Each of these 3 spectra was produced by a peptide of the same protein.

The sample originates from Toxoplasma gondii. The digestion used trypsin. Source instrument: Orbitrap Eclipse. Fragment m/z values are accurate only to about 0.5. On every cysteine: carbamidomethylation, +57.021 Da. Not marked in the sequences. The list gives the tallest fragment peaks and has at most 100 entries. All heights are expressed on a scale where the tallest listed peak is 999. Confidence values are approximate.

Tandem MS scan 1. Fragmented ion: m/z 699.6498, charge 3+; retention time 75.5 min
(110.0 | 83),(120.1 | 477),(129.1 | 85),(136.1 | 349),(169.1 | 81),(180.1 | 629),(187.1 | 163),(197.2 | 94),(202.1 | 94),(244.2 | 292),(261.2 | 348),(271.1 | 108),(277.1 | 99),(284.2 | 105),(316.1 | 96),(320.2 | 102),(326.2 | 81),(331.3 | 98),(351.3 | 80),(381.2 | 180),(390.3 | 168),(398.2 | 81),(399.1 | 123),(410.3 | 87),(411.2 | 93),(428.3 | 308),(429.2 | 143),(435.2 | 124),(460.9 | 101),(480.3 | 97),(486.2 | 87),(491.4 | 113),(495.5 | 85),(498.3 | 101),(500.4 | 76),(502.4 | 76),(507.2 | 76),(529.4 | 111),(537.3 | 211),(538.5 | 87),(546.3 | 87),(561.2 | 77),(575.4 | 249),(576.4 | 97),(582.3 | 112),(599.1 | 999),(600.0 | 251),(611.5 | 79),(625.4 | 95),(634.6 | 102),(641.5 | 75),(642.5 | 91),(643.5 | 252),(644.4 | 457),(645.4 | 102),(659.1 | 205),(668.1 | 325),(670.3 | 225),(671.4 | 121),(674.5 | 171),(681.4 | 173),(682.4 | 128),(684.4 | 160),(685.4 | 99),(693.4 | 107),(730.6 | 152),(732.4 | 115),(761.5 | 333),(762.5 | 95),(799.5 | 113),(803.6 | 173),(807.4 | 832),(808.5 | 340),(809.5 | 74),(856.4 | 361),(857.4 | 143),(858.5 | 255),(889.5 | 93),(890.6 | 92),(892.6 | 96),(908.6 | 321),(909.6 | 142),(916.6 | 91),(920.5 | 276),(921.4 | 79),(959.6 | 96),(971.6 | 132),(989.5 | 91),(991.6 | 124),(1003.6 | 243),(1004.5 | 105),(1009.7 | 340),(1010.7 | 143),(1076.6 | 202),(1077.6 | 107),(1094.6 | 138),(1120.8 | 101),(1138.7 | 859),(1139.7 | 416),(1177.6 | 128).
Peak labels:
| m/z | ion |
|---|---|
| 187.1 | y2 +PA |
| 381.2 | y4 +GH |
| 480.3 | y5 +V |
| 537.3 | y6 +G |
| 684.4 | y7 +F |
| 799.5 | y8 +D |
| 856.4 | y9 +G |
| 1003.6 | y10 +F |
| 502.4 | y10^2 |
| 1177.6 | y12 +SS |
| 644.4 | b6 |
| 807.4 | b7 +Y |
| 920.5 | b8 +L |
| 460.9 | b8^2 |
| 1094.6 | b10 +SS |
| 169.1 | y2-H2O |
| 989.5 | b9-H2O |
| 110.0 | imm(H) |
| 120.1 | imm(F) |
| 136.1 | imm(Y) |
| 538.5 | y6 isotope |
| 645.4 | b6 isotope |
| 808.5 | b7 isotope |
| 857.4 | y9 isotope |
| 921.4 | b8 isotope |
Putative peptide: RAEGDDYLSSFGDFGVGHPA, high

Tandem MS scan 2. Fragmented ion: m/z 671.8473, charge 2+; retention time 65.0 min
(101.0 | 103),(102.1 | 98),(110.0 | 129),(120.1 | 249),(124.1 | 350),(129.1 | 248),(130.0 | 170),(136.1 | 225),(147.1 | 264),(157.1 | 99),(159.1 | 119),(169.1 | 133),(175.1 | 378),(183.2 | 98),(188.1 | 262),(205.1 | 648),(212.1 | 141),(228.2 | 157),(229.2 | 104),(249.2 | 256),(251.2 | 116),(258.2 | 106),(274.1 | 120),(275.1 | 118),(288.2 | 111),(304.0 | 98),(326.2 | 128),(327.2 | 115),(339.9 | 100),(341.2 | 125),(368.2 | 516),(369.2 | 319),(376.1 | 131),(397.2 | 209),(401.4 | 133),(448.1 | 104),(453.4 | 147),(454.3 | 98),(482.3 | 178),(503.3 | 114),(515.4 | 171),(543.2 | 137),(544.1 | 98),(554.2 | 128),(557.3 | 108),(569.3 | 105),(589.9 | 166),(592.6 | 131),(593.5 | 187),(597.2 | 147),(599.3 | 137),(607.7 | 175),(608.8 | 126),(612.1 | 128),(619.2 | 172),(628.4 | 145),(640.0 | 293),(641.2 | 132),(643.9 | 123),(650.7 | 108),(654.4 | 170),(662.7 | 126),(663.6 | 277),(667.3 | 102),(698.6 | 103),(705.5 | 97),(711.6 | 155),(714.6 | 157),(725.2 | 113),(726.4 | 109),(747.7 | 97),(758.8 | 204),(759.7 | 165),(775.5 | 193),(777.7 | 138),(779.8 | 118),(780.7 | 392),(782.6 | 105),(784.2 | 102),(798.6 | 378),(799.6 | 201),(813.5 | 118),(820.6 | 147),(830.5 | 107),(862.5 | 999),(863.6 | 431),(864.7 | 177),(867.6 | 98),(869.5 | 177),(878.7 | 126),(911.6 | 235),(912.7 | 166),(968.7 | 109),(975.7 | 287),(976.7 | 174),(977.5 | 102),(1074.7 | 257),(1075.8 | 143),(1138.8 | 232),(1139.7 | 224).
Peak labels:
| m/z | ion |
|---|---|
| 175.1 | y1 +R |
| 288.2 | y2 +I |
| 401.4 | y3 +I |
| 515.4 | y4 +N |
| 628.4 | y5 +L |
| 775.5 | y6 +M(ox) |
| 862.5 | y7 +S |
| 975.7 | y8 +I |
| 1138.8 | y9 +Y |
| 205.1 | b2 +GM(ox) |
| 368.2 | b3 +Y |
| 157.1 | y1-H2O |
| 136.1 | imm(Y) |
| 863.6 | y7 isotope |
| 976.7 | y8 isotope |
Putative peptide: GM(ox)YISM(ox)LNIIR, high

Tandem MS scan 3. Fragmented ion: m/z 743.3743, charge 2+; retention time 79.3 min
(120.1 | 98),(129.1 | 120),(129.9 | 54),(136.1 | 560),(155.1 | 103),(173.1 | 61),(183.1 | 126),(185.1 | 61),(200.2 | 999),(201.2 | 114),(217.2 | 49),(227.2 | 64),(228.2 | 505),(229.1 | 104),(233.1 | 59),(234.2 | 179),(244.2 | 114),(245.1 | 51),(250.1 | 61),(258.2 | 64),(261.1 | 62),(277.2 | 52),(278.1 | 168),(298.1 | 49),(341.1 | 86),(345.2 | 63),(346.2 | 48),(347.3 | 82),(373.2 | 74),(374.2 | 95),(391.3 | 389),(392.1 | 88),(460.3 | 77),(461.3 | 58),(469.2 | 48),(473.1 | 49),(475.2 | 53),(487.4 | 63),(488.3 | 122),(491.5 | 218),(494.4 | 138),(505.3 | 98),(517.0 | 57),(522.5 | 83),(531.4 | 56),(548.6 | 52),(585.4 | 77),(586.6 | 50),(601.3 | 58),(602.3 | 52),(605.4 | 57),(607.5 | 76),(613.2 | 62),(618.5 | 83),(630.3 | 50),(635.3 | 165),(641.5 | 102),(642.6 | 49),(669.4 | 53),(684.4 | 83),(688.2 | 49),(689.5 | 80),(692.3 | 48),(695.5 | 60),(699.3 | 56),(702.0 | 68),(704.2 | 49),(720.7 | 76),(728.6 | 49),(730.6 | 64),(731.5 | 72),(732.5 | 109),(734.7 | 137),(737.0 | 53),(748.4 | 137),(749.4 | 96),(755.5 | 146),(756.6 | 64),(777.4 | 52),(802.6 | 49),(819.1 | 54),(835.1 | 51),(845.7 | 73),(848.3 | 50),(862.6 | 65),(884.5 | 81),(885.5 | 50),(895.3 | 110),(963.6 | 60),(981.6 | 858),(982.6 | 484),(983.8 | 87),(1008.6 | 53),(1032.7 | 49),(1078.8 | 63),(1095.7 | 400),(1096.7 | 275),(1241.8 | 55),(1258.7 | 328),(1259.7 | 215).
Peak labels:
| m/z | ion |
|---|---|
| 234.2 | y2 +SK |
| 347.3 | y3 +I |
| 494.4 | y4 +F |
| 641.5 | y5 +F |
| 755.5 | y6 +N |
| 884.5 | y7 +E |
| 981.6 | y8 +P |
| 491.5 | y8^2 |
| 1095.7 | y9 +N |
| 1258.7 | y10 +Y |
| 228.2 | b2 +NL |
| 391.3 | b3 +Y |
| 505.3 | b4 +N |
| 731.5 | b6 +PE |
| 129.1 | y1-H2O |
| 217.2 | y2-NH3 |
| 963.6 | y8-H2O |
| 373.2 | b3-H2O |
| 374.2 | b3-NH3 |
| 487.4 | b4-H2O |
| 488.3 | b4-NH3 |
| 585.4 | b5-NH3 |
| 200.2 | a2 |
| 734.7 | precursor-H2O^2 |
| 120.1 | imm(F) |
| 136.1 | imm(Y) |
| 392.1 | b3 isotope |
| 642.6 | y5 isotope |
| 756.6 | y6 isotope |
| 885.5 | y7 isotope |
| 982.6 | y8 isotope |
| 1096.7 | y9 isotope |
| 1259.7 | y10 isotope |
Putative peptide: NLYNPENFFISK, high

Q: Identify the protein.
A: Tubulin gamma chain (TGME49_226870, S8F111).

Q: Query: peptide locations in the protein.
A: NLYNPENFFISK (86-97), GMYISMLNIIR (315-325), RAEGDDYLSSFGDFGVGHPA (442-461).

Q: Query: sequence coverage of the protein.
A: 43 of the 461 residues, or 9%.